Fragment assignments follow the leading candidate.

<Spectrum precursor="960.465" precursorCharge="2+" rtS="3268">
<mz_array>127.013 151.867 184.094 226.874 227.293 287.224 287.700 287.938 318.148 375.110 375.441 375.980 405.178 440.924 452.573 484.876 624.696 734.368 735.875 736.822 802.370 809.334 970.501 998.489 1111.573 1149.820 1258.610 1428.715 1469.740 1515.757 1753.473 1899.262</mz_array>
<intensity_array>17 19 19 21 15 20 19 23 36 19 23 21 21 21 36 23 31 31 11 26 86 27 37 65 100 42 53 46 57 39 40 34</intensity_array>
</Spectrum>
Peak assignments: 802.37 [b7] | 998.49 [b9 +PV] | 1111.57 [b10 +I] | 1258.61 [b11 +M(ox)] | 1428.72 [b13 +GL] | 1515.76 [b14 +S] | 970.50 [a9] | 318.15 [internal-IM(ox)G] | 405.18 [internal-M(ox)GLS]
Peptide call: (ac)-STARTENPVIM(ox)GLSSQNG (90%)
Modified residues: acetylation on the N-terminus and oxidation on M11 | Monoisotopic mass: 1918.9055 Da | Matched intensity: 45% | Cleavages seen: 6 of 17 | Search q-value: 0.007 | Protein match: Probable ATP-dependent RNA helicase DDX6 (DDX6, P26196) | Organism: Homo sapiens

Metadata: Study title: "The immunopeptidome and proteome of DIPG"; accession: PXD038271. The origin of the sample is Homo sapiens. Immunopeptidomics of patient-derived diffuse intrinsic pontine glioma (DIPG) cell lines to find HLA class I-presented peptide targets for immunotherapy. Four HLA-A*02:01-positive cell lines were lysed and HLA complexes captured sequentially, first with the anti-HLA-A2 antibody BB7.2, then with the pan class I antibody W6/32, giving one run per antibody per line. Recorded for this sample: strain: SU-DIPG38; material: cultured cells; health: diffuse intrinsic pontine glioma; medium: tumor stem medium; extract: HLA-A2 peptide pull-down (BB7.2); method: Q Exactive Plus, nanoLC-MS/MS DDA. Digestion enzyme: none used.